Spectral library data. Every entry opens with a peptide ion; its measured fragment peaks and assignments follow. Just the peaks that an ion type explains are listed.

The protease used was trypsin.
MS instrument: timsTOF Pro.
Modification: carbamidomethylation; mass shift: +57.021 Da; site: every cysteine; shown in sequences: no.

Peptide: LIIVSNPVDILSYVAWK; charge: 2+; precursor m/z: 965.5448
#1 1290.689 ; intensité 100 y11
#2 979.545 ; intensité 18 y8
#3 852.473 ; intensité 25 y15²⁺
#4 753.392 ; intensité 17 y6
#5 666.360 ; intensité 19 y5
#6 640.396 ; intensité 17 b6
#7 622.377 ; intensité 44 b6-H2O
#8 526.355 ; intensité 47 b5
#9 508.343 ; intensité 43 b5-H2O
#10 503.288 ; intensité 17 y4
#11 498.359 ; intensité 22 a5
#12 439.322 ; intensité 71 b4
#13 413.269 ; intensité 18 internal IIVS
#14 404.223 ; intensité 56 y3
#15 340.257 ; intensité 92 b3
#16 227.172 ; intensité 22 b2
Est. probability: 99%